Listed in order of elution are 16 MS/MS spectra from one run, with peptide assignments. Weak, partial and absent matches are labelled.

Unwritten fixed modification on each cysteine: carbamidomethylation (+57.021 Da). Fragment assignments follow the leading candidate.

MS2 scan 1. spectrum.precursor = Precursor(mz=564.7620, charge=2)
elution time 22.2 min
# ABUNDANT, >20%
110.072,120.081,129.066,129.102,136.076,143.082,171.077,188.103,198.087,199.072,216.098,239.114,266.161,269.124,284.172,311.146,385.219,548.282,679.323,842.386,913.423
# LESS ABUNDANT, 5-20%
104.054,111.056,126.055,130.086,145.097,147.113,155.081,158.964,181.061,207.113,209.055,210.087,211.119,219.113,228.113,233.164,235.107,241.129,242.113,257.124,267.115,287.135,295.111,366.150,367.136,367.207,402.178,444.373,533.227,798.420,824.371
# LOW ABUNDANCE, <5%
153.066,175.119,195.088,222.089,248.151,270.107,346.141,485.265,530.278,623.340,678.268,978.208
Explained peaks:
ion	m/z
y1	147.113
y2	284.172
y3	385.219
y4	548.282
y5	679.323
y6	842.386
y7	913.423
b2	216.098
b3	287.135
y1-18	129.102
y1-17	130.086
y2-18	266.161
y3-18	367.207
y6-18	824.371
b2-18	198.087
b2-17	199.072
b3-18	269.124
b3-17	270.107
a2	188.103
internal-AY-28	207.113
internal-TH-28	211.119
internal-AY	235.107
internal-TH	239.114
internal-YM-28	267.115
internal-YM	295.111
internal-AYM	366.150
internal-YTH	402.178
immonium M	104.054
immonium H	110.072
immonium Y	136.076
Possible identities:
  NTAYMYTHK | very strong, 99%

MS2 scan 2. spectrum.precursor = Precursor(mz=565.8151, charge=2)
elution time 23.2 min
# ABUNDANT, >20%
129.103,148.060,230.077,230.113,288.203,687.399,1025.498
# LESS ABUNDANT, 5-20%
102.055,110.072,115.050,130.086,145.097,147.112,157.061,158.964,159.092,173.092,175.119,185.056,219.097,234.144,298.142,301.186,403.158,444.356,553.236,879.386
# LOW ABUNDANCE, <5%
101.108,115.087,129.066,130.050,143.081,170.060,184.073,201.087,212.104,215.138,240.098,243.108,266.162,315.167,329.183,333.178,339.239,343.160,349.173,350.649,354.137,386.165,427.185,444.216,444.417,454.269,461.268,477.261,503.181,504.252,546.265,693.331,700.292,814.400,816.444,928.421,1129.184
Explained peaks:
ion	m/z
y1	147.112
y2	234.144
y3	349.173
y4	477.261
y6	687.399
y7	816.444
b3	444.216
y1-18	129.103
y1-17	130.086
a1	101.108
immonium E	102.055
immonium W	159.092
Possible identities:
  KWEPIKDSK | strong, 90%

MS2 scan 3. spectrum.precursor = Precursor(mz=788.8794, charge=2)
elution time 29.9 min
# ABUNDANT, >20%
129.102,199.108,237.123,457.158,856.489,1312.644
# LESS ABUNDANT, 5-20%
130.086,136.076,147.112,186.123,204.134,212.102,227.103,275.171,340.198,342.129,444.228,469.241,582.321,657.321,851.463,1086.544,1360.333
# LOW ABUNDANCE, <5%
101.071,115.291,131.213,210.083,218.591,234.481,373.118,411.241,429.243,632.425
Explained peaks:
ion	m/z
y1	147.112
y2	204.134
y3	275.171
y8	856.489
y10	1086.544
y12	1312.644
y1-18	129.102
y1-17	130.086
y2-18	186.123
a2	237.123
internal-PE-28	199.108
internal-PN	212.102
internal-PE	227.103
internal-PNK	340.198
internal-PED	342.129
internal-PEDD	457.158
internal-PNKE	469.241
internal-PNKEL	582.321
immonium Y	136.076
Possible identities:
  TYPEDDPNKELAGK | strong, 90%

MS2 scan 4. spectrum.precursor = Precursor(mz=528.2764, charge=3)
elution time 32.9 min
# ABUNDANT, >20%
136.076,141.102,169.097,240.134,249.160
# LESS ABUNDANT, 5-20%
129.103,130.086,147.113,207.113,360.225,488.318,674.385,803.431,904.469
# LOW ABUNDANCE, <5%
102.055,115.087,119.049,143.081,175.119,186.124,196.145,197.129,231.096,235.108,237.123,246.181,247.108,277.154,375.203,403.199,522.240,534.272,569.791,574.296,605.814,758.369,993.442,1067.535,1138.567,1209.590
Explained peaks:
ion	m/z
y1	147.113
y2	246.181
y3	360.225
y4	488.318
y6	674.385
y7	803.431
y8	904.469
y9	1067.535
y9^2	534.272
y10	1138.567
y10^2	569.791
b2	277.154
y1-18	129.103
y1-17	130.086
a2	249.160
internal-AA-28	115.087
internal-PA-28	141.102
internal-AA	143.081
internal-PA	169.097
internal-AY-28	207.113
internal-TE	231.096
internal-AY	235.108
internal-PAA	240.134
internal-PAAY	403.199
immonium E	102.055
immonium Y	136.076
Possible identities:
  YLPAAYTEGEKNVK | very strong, 99%

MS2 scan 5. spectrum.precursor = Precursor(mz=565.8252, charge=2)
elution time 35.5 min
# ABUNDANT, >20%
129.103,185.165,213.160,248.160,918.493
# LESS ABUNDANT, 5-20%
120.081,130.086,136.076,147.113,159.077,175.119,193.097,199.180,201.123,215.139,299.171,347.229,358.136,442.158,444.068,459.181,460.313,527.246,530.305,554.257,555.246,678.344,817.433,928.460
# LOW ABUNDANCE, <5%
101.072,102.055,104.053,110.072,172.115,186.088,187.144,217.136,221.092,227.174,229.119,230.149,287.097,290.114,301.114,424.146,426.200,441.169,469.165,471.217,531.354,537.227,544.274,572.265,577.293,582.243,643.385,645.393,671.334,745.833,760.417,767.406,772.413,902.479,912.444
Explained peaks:
ion	m/z
y1	147.113
y2	248.160
y3	347.229
y4	460.313
y5	531.354
y6	645.393
y7	760.417
y8	817.433
y9	918.493
b2	213.160
b7	671.334
y1-18	129.103
y1-17	130.086
y2-18	230.149
a2	185.165
internal-TG	159.077
internal-NA	186.088
internal-LT-28	187.144
internal-VT	201.123
internal-LT	215.139
internal-GDN	287.097
internal-NAL	299.171
internal-DNA	301.114
internal-GDNA	358.136
Possible identities:
  VLTGDNALVTK | very strong, 99%

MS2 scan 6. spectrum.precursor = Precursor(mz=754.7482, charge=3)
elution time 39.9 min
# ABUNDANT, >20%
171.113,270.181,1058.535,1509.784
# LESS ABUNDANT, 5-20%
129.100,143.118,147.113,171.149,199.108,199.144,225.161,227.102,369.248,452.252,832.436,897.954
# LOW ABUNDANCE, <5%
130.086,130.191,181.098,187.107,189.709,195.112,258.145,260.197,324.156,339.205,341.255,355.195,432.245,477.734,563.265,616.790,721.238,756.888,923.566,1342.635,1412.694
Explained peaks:
ion	m/z
y1	147.113
y2	260.197
y8	832.436
y10	1058.535
y14	1509.784
y17^2	897.954
b2	171.113
b3	270.181
b4	369.248
y1-17	130.086
a2	143.118
a4	341.255
internal-VV-28	171.149
internal-PT-18	181.098
internal-VS	187.107
internal-PP	195.112
internal-PT	199.108
internal-VV	199.144
internal-PE	227.102
internal-EK	258.145
internal-PPE	324.156
internal-PEK	355.195
internal-PPEK	452.252
Possible identities:
  VAVVVSPTPPEKPEPETSSAIK | strong, 90%

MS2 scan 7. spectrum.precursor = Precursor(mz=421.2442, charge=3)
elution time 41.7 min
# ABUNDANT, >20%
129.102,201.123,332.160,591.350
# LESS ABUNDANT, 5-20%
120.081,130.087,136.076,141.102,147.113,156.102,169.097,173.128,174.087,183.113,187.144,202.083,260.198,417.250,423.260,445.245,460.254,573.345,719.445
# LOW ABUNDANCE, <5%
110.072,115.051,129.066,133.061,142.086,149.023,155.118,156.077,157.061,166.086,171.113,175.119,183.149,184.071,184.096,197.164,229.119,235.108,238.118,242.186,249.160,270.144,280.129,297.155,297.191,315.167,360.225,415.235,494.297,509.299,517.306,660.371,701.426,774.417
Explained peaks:
ion	m/z
y1	147.113
y2	260.198
y3	423.260
y4	494.297
y5	591.350
y6	719.445
y6^2	360.225
y9^2	517.306
b2	229.119
y1-18	129.102
y1-17	130.087
y2-18	242.186
a2	201.123
a3	315.167
internal-PA-28	141.102
internal-PA	169.097
internal-NS-28	174.087
internal-NS-18	184.071
internal-NS	202.083
internal-AY	235.108
internal-KPA	297.191
internal-PAY	332.160
internal-PAYL	445.245
internal-KPAY	460.254
immonium Y	136.076
Possible identities:
  DINSIKPAYLK | very strong, 99%

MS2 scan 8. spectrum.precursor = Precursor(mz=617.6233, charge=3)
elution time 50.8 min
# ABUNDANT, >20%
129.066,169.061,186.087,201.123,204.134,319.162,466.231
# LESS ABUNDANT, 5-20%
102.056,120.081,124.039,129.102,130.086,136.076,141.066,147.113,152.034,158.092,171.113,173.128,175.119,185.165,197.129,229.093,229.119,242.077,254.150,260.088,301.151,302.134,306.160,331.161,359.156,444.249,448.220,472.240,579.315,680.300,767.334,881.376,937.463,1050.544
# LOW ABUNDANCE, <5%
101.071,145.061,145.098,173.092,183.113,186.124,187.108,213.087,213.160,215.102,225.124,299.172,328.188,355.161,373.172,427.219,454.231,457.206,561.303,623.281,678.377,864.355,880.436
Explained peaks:
ion	m/z
y1	175.119
y2	306.160
y5	623.281
y6	680.300
y7	767.334
y8	881.376
b2	229.119
b4	457.206
y1-17	158.092
y8-17	864.355
a2	201.123
immonium E	102.056
Possible identities:
  DINNITAEVNSGSTEMR | strong, 90%

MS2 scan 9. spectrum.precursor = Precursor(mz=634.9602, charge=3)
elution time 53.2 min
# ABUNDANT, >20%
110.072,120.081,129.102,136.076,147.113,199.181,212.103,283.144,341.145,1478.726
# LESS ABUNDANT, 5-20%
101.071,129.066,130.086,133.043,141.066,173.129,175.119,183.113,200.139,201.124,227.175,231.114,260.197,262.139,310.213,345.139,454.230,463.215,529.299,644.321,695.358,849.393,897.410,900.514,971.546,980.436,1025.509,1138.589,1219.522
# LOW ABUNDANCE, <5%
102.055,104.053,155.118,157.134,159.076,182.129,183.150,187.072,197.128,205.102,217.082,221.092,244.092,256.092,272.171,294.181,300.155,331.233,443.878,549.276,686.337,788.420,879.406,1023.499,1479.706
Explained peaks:
ion	m/z
y1	175.119
y2	272.171
y4	549.276
y5	686.337
y6	849.393
y7	980.436
a1	101.071
a2	200.139
immonium M	104.053
immonium H	110.072
immonium F	120.081
immonium Y	136.076
Possible identities:
  QVQFDSAFMYHYNPR | strong, 90%
Further peaks fit a co-eluting peptide: LITVPNEIKSDCGFALK [z=3] - y1 147.113, b2 227.175, y2 260.197, y3 331.233, y6 695.358, y8 897.410, y9 1025.509, y10 1138.589, y13 1478.726

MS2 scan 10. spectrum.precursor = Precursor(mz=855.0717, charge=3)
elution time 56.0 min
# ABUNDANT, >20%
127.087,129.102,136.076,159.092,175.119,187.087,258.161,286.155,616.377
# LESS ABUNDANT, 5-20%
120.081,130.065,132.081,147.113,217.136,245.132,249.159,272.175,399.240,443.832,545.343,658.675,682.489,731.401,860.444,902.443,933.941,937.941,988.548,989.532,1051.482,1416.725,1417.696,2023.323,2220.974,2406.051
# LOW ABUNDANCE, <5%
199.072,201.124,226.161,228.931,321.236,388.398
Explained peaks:
ion	m/z
y1	175.119
y5	545.343
y6	616.377
y7	731.401
y8	860.444
y9	988.548
y13	1416.725
b2	286.155
b3	399.240
a2	258.161
internal-SL	201.124
immonium Y	136.076
immonium W	159.092
Possible identities:
  VWLYAGM(ox)M(ox)YGNEQKEDAGSLLR | strong, 90%

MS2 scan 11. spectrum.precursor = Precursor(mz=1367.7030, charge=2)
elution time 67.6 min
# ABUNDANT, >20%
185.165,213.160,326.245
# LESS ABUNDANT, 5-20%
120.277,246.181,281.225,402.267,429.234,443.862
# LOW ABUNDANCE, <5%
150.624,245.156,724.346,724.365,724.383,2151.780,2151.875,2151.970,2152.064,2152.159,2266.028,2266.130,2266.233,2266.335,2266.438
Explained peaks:
ion	m/z
y2	246.181
y4	402.267
b2	213.160
b3	326.245
y13-18^2	724.365
a2	185.165
internal-LVTD	429.234
Possible identities:
  IVLVTDIGDIDDKSFNEGTWNGVVK | weak, 60%
  something unlisted | weak, 40%

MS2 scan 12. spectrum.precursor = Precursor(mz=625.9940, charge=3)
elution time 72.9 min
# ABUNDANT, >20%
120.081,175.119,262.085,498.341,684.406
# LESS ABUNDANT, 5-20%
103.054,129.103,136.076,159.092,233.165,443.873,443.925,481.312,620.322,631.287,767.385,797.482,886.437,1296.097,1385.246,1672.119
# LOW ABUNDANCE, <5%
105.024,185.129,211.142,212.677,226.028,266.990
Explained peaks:
ion	m/z
y1	175.119
y4	498.341
y6	684.406
y7	797.482
b2	262.085
b6	631.287
y4-17	481.312
precursor-17^3	620.322
internal-PI	211.142
immonium F	120.081
Possible identities:
  NM(ox)VAQAVSDFLGEPIIR | strong, 90%

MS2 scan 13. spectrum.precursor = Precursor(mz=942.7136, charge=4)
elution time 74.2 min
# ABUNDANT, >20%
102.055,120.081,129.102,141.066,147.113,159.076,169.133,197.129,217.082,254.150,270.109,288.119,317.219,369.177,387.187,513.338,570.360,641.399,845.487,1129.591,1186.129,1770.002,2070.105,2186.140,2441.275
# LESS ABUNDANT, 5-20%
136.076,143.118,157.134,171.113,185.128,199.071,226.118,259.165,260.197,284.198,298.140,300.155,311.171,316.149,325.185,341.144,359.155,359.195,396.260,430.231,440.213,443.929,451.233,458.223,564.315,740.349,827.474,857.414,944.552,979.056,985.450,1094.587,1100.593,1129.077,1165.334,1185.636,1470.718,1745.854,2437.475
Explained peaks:
ion	m/z
y1	147.113
y6	740.349
b4	451.233
b4^2	226.118
b5	564.315
y1-18	129.102
a1	102.055
immonium F	120.081
immonium Y	136.076
Possible identities:
  EIHALLPDESKEYADLLM(ox)APVFTGEELSVDEYK | weak, 60%
  something unlisted | weak, 40%
Further peaks fit a co-eluting peptide: ASEVALADDADVERITGAVVGFAGPVGLK [z=3] - b2 159.076, y2 260.197, b3 288.119, y3 317.219, b4 387.187, b5 458.223, y5 513.338, y6 570.360, y7 641.399, y9 845.487, y10 944.552, y22 2186.140

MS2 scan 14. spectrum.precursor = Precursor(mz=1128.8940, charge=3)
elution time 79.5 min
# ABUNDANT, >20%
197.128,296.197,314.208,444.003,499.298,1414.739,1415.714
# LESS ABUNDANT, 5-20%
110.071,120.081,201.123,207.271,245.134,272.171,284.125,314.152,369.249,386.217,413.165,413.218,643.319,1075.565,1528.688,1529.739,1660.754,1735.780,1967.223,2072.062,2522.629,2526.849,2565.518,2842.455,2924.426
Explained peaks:
ion	m/z
y2	272.171
y3	386.217
y4	499.298
y12	1414.739
y13	1529.739
b3	314.208
b10	1075.565
b2-18	197.128
b3-18	296.197
internal-TV	201.123
internal-ML	245.134
internal-PAD	284.125
internal-PADE	413.165
immonium H	110.071
immonium F	120.081
Possible identities:
  LTVMLSFPADEVGNHLMDPEIFNTVDINPR | weak, 60%
  something unlisted | weak, 40%

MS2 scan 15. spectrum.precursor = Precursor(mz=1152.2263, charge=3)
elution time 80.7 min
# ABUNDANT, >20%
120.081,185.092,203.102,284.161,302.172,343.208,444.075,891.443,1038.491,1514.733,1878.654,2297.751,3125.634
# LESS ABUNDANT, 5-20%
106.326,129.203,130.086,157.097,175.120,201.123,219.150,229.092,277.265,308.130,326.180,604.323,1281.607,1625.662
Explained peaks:
ion	m/z
y1	175.120
y3	343.208
y5	604.323
y8	891.443
y9	1038.491
y13	1514.733
b2	203.102
b3	302.172
y3-17	326.180
b2-18	185.092
b3-18	284.161
internal-TV	201.123
internal-NN	229.092
immonium F	120.081
Possible identities:
  TTVFLSDINNFAEM(ox)NKVYAEIFGTENFPAR | strong, 90%

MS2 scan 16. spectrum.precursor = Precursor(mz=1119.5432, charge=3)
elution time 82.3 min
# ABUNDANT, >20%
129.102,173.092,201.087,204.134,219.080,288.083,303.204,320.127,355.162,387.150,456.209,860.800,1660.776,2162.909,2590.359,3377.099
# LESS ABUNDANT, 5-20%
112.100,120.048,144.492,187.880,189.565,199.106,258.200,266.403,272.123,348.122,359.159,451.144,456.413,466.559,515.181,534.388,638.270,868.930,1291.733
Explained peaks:
ion	m/z
y2	204.134
y3	303.204
y12	1291.733
b2	173.092
b3	320.127
y1-18	129.102
b5-64	456.209
internal-AEA	272.123
internal-GDD	288.083
internal-M(ox)AE	348.122
internal-VGDD	387.150
internal-YGDD	451.144
Possible identities:
  TAM(ox)AEAEVGDDVYGDDPTVIKLETFAADLVGK | weak, 60%
  something unlisted | weak, 40%

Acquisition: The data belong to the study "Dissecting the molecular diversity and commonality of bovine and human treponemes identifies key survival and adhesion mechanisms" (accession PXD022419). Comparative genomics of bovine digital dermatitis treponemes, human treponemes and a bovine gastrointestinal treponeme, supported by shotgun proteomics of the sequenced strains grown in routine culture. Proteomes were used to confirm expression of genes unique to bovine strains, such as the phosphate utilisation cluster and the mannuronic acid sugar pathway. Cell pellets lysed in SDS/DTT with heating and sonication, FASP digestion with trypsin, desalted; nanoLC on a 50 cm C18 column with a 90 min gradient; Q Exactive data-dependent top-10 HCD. The protease used was trypsin. Instrument of acquisition: Q Exactive.